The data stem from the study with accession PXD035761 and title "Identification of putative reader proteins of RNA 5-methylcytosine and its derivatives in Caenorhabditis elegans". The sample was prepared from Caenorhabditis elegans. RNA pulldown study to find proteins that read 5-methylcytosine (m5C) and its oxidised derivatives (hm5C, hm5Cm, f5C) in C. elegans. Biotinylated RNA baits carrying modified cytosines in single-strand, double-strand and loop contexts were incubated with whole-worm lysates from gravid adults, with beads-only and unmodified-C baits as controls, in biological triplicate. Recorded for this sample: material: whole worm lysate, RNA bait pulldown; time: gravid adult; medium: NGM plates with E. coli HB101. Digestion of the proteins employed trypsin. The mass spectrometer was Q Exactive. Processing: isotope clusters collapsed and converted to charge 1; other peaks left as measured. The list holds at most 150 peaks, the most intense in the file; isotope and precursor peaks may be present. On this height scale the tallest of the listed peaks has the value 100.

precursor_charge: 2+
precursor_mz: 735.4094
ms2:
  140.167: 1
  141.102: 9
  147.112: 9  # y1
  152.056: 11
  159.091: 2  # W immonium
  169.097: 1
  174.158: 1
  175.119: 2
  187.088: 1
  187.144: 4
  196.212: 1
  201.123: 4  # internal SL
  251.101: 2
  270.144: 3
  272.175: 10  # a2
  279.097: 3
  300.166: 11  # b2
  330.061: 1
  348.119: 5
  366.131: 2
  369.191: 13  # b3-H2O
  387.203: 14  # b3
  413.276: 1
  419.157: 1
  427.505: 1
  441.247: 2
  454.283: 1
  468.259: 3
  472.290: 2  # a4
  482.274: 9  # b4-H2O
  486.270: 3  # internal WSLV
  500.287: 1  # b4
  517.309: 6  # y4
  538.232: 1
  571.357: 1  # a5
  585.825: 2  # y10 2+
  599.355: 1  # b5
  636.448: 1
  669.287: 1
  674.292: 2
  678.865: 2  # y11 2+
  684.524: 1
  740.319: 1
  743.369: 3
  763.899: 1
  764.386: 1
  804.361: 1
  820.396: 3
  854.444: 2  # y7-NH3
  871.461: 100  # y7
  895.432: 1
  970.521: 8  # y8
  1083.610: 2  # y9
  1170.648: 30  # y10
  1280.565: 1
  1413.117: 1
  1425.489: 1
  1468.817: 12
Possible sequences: {"LWSLVPQEVRDK": "99%"}
Theoretical neutral mass: 1468.8038 Da | Intensity explained: 73% | Bond coverage: 7 of 11 | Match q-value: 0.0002 | Protein match: Large ribosomal subunit protein uL15 (rpl-27a, Q9BKU5) | Location: 78-89 | Precursor neutral mass: 1468.804 Da